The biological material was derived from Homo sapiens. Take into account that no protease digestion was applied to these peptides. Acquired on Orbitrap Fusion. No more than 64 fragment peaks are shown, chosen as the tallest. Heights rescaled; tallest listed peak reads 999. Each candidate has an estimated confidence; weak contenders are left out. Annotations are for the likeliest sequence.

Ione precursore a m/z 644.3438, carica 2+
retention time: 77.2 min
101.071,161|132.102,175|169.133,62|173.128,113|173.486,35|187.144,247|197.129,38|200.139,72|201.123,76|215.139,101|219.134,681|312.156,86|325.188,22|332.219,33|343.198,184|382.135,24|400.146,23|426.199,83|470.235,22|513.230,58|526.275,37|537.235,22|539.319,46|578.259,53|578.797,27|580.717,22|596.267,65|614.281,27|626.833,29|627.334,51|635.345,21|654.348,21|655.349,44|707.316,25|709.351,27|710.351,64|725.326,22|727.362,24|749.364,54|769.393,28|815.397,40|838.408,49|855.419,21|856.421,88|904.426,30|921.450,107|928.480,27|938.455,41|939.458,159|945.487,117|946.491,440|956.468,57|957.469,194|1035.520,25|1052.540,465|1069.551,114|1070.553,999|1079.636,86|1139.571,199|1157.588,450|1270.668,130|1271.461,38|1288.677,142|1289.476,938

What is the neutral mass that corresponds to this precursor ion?
Neutral mass: 1286.673 Da; formula: (m/z − 1.00728) × 2.

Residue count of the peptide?
Length: 12 residues.

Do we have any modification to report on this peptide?
No.

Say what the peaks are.
132.102 (y1 +L), 219.134 (y2 +S), 332.219 (y3 +I), 749.364 (y7), 945.487 (y9 +PV), 215.139 (b2 +TL), 343.198 (b3 +Q), 539.319 (b5 +PV), 654.348 (b6 +D), 855.419 (b8 +NS), 956.468 (b9 +T), 1069.551 (b10 +I), 201.123 (y2-H2O), 197.129 (b2-H2O), 325.188 (b3-H2O), 938.455 (b9-H2O), 187.144 (a2), 312.156 (int. PVD), 426.199 (int. PVDN), 513.230 (int. PVDNS), 614.281 (int. PVDNST), 101.071 (imm. Q)

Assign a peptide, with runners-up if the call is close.
TLQPVDNSTISL
Probability correct: 99%

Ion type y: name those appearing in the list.
y1, y2, y3, y7 and y9.

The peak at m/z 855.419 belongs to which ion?
The m/z 855.419 peak is b8, meaning the first 8 residues (TLQPVDNS), charge 1+.

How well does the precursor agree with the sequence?
Calculation gives m/z 644.3432, hence an error of +1.0 ppm.